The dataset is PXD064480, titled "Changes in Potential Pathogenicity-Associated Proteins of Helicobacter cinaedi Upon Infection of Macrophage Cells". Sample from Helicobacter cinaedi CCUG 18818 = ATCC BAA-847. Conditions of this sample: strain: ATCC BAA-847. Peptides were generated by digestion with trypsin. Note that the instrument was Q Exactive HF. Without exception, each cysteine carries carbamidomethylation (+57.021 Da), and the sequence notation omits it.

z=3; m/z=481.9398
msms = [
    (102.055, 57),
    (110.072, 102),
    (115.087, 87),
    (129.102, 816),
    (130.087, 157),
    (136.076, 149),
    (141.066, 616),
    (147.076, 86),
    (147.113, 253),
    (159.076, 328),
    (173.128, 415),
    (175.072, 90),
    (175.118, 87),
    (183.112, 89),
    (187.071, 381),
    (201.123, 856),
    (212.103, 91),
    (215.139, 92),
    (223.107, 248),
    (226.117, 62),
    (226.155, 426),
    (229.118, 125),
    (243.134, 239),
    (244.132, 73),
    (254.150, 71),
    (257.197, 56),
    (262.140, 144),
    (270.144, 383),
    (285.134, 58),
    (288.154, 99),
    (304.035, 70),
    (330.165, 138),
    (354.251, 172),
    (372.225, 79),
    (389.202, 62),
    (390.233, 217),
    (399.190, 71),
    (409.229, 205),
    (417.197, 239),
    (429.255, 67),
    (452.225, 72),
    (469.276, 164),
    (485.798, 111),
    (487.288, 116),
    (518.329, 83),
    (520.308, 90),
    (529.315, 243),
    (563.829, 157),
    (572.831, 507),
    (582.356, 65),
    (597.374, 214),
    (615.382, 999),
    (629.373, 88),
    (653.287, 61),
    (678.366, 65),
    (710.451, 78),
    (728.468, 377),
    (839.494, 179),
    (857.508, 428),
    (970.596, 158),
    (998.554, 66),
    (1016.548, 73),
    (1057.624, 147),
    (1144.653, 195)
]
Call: ADISSLELPKKDK
Match probability: 99%
Mods: none | Precursor error: -0.3 ppm | Share of listed intensity explained: 80% | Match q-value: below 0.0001 | Organism: Helicobacter cinaedi | Precursor neutral mass: 1442.798 Da | Stretches of unproven order: A1-D2
Explained peaks: 147.113 is y1, 262.140 is y2, 390.233 is y3, 518.329 is y4, 615.382 is y5, 728.468 is y6, 857.508 is y7, 429.255 is y7++, 970.596 is y8, 485.798 is y8++, 1057.624 is y9, 529.315 is y9++, 1144.653 is y10, 572.831 is y10++, 629.373 is y11++, 187.071 is b2, 129.102 is y1-H2O, 130.087 is y1-NH3, 244.132 is y2-H2O, 372.225 is y3-H2O, 597.374 is y5-H2O, 710.451 is y6-H2O, 839.494 is y7-H2O, 520.308 is y9-H2O++, 563.829 is y10-H2O++, 159.076 is a2, 147.076 is internal SS-CO, 173.128 is internal IS-CO, 175.072 is internal SS, 183.112 is internal IS-H2O, 201.123 is internal IS, 215.139 is internal LE-CO, 226.155 is internal PK, 229.118 is internal DI, 243.134 is internal LE, 257.197 is internal KK, 270.144 is internal ISS-H2O, 288.154 is internal ISS, 330.165 is internal SLE, 354.251 is internal PKK, 417.197 is internal SSLE, 469.276 is internal PKKD, 102.055 is imm E